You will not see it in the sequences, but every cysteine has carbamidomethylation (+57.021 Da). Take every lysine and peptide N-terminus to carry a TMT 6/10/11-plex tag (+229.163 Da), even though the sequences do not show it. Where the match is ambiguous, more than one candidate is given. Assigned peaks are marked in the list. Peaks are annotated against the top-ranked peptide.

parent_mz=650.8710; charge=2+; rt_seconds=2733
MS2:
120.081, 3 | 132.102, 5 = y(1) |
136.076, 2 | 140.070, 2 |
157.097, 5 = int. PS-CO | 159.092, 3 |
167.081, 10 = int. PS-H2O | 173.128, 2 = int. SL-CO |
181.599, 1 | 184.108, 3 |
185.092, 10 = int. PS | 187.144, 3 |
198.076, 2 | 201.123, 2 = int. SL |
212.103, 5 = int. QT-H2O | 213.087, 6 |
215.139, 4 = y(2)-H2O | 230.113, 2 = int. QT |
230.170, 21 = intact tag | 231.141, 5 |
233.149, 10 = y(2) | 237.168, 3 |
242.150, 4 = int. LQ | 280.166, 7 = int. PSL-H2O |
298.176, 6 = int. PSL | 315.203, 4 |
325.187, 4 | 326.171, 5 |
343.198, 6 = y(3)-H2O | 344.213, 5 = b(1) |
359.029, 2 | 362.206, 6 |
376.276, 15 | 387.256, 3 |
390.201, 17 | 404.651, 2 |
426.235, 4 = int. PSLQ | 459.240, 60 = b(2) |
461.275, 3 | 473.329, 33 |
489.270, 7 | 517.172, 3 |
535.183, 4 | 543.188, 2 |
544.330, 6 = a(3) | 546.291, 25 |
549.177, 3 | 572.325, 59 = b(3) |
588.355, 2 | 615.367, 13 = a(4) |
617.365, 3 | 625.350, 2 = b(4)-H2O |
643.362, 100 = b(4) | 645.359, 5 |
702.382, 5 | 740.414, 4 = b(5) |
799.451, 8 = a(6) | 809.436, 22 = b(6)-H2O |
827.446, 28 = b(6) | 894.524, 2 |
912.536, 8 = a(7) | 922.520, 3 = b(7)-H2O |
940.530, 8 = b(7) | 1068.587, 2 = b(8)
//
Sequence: NDLAPSLQTL (confident)
Monoisotopic mass: 1299.7237 Da
Intensity explained: 70%
Backbone bonds with an ion: 9 of 9
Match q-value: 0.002
Source protein: Acyl-coenzyme A thioesterase 11 (Acot11, F1LX28)
Location: 585-594
Taxon: Rattus norvegicus
Observed mass: 1299.727 Da
Residues the ladder does not order: none

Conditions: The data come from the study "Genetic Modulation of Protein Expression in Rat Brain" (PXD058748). Sample species: Rattus norvegicus. Sample details: material: whole brain. Protein cleavage by trypsin. Spectra were acquired by HCD fragmentation; the instrument was Orbitrap Fusion.